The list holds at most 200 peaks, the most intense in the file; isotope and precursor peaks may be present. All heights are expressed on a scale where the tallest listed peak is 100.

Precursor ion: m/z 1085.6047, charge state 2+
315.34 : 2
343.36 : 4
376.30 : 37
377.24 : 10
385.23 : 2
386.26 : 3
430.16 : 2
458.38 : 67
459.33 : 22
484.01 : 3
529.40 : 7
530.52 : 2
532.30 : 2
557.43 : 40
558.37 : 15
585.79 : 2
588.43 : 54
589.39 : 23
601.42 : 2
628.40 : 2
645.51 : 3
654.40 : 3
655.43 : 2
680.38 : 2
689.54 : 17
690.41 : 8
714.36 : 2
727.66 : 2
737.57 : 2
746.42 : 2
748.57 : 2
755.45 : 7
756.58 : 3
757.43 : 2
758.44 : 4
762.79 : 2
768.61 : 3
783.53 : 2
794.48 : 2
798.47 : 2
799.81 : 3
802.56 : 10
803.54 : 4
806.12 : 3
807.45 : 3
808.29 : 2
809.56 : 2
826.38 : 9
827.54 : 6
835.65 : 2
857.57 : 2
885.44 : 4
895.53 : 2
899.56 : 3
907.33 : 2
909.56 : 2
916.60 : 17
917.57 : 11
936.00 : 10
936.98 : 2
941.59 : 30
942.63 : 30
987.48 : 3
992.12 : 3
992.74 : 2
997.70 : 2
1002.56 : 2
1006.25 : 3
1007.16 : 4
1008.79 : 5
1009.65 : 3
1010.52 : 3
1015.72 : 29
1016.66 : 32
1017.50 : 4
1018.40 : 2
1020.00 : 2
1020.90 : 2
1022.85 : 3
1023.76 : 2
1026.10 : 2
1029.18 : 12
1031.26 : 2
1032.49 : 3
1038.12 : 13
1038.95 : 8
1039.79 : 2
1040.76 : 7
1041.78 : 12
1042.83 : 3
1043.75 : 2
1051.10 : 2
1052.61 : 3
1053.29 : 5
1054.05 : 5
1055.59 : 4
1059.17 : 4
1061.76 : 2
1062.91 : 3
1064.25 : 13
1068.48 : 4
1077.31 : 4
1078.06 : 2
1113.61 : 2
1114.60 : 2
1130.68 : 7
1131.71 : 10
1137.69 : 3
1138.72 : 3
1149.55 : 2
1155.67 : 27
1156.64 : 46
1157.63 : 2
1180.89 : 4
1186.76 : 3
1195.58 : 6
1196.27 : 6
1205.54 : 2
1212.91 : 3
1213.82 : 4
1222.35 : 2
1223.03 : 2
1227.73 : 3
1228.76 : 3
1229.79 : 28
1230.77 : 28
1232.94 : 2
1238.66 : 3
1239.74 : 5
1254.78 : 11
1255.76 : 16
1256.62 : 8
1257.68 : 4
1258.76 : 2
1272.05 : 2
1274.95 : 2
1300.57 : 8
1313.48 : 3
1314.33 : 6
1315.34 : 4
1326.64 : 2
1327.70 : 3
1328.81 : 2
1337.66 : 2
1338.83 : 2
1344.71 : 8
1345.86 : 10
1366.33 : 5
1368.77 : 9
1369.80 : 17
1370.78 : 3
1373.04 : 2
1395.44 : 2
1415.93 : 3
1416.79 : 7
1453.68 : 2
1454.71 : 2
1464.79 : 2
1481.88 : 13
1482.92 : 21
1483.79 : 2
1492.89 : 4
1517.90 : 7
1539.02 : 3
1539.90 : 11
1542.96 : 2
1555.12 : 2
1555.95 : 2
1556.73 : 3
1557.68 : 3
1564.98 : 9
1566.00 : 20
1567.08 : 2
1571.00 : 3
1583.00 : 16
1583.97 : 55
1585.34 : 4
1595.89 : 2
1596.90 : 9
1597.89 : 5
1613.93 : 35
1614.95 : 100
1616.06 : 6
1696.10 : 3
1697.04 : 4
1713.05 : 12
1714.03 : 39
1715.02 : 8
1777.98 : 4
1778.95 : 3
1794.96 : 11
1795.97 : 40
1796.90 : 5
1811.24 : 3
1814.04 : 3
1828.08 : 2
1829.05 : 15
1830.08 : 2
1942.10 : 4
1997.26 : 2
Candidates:
  (+229.16)-IDVPTADVDVNLTPDK(+229.16), 99%
Modified residues: a TMT 6/10/11-plex tag on the N-terminus and a TMT 6/10/11-plex tag on K16 | Elemental formula: C90[13C]8H162N20[15N]2O32 | Species: Homo sapiens | Stretches of unproven order: P14-D15
Peak assignments: a1 315.34, b1 343.36, y1 376.30, y1 isotope 377.24, b2 458.38, b2 isotope 459.33, a3 529.40, b3 557.43, b3 isotope 558.37, y3 588.43, y3 isotope 589.39, b4 654.40, b4 isotope 655.43, y4 689.54, y4 isotope 690.41, b5 755.45, b5 isotope 756.58, y5 802.56, y5 isotope 803.54, y6-NH3 899.56, y6 916.60, y6 isotope 917.57, b7 941.59, y7-H2O 997.70, y7 1015.72, b8 1040.76, y8 1130.68, b9-H2O 1137.69, b9-H2O isotope 1138.72, b9 1155.67, y9 1229.79, b10 1254.78, y10 1344.71, b11 1368.77, y11 1415.93, b12 1481.88, b13-H2O 1564.98, b13 1583.00, y13-H2O 1595.89, y13-NH3 1596.90, y13-NH3 isotope 1597.89, y13 1613.93, y14 1713.05, b15-NH3 1777.98, b15-NH3 isotope 1778.95, b15 1794.96, y15 1828.08

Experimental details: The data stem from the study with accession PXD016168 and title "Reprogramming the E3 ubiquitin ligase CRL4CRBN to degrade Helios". Sampled organism(s): Homo sapiens. The sample: run type: fraction series; strain: Jurkat; material: cells; health: T-cell acute lymphoblastic leukemia cell line; time: 4 hours; tmt channels: vehicle (DMSO) x3, ALV1 1 µM, ALV2 1 µM; fraction: 11. enzyme=trypsin. Instrument: Orbitrap Fusion Lumos; fragmentation: CID. MS2 resolution: low (0.5 m/z tolerance).